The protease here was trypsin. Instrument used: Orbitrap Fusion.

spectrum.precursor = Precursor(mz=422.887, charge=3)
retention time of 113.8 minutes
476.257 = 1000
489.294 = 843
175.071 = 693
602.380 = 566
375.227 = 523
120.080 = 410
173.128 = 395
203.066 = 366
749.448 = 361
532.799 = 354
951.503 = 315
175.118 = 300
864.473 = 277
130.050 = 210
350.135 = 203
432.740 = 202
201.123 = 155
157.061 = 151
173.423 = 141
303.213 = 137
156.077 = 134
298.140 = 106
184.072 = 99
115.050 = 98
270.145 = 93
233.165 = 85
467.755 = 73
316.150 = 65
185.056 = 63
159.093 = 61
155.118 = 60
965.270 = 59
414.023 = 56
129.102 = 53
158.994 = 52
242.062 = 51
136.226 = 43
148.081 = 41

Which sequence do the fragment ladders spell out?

Neutral mass 1265.639 Da (precursor m/z 422.887, 3+).

y series from the C-terminal end, starting value H2O + H+ (19.018):
y1 175.118: +156.100 = R
y2 303.213: +128.095 = K
y3 489.294: +186.081 = W
y4 602.380: +113.086 = L/I
y5 749.448: +147.068 = F
y6 864.473: +115.025 = D
y7 951.503: +87.030 = S
From the last y ion to the intact peptide (MH+): 315.14 = unidentified residues

From a start of one proton (1.007), the b ions read from the N-terminal end:
b2 203.066: +202.059 = a gap consistent with A + M, or C + V, or D + S
b3 316.150: +113.084 = L/I

Result: [gap 202.059]LSDFLWKR, incomplete where a mass is shown. Read L as L or I.

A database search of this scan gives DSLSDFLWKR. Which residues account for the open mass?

202.059 Da is DS, whose residues add up to 202.059.
The peptide's calculated mass is 1265.640 Da.

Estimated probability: 0.99
Assigned peaks:
175.12: y_1
303.21: y_2
489.29: y_3
602.38: y_4
749.45: y_5
375.23: y_5²⁺
864.47: y_6
432.74: y_6²⁺
951.50: y_7
476.26: y_7²⁺
532.80: y_8²⁺
203.07: b_2
316.15: b_3
185.06: b_2-H2O
298.14: b_3-H2O
175.07: a_2
173.13: internal-SL-CO
201.12: internal-SL
350.14: internal-SDF
120.08: Imm-F
159.09: Imm-W